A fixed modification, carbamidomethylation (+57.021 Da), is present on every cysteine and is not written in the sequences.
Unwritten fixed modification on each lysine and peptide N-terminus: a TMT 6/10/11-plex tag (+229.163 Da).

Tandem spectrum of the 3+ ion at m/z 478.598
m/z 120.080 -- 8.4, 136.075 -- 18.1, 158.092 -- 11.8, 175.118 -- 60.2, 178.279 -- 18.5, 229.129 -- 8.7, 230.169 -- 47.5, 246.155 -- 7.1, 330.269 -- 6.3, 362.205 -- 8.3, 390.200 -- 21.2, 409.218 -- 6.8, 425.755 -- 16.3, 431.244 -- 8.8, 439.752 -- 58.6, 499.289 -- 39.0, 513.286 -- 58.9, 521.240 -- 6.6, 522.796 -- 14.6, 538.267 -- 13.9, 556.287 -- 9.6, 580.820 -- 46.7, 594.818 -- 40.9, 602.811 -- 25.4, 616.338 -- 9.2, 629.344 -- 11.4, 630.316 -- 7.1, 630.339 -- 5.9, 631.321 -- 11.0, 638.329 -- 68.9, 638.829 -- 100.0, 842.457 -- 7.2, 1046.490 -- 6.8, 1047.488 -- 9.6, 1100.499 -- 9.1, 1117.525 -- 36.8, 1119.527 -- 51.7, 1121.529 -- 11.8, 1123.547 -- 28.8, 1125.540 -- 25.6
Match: CMKFYAR
Assignment confidence: 99%
Molecular formula: C59[13C]8H106N14[15N]2O14S2; Theoretical neutral mass: 1432.7725 Da; Explained intensity: 42%; Backbone bonds with an ion: 6 of 6; Protein match: Clusterin (CLU, P25473); Location: 121-127; Neutral mass: 1432.772 Da; Order taken from the database: none
Peak annotations:
  175.118 y_1
  246.155 y_2
  409.218 y_3
  556.287 y_4
  522.796 y_6^2+
  390.200 b_1
  521.240 b_2
  439.752 b_3^2+
  513.286 b_4^2+
  594.818 b_5^2+
  630.339 b_6^2+
  158.092 y_1-NH3
  229.129 y_2-NH3
  431.244 b_3-NH3^2+
  362.205 a_1
  120.080 imm(F)
  136.075 imm(Y)
  230.169 tag ion

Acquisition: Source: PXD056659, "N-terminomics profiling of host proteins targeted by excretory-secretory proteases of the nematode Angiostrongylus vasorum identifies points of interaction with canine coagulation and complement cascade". The study's record names Canis lupus familiaris and Angiostrongylus vasorum. Recorded for this sample: material: serum; health: healthy; tmt channels: Angiostrongylus vasorum ESP-treated and PBS control, 5 dogs each; extract: post-polymer N-terminal peptides (TAILS). The protease here was trypsin. Setup: Orbitrap Fusion Lumos, HCD.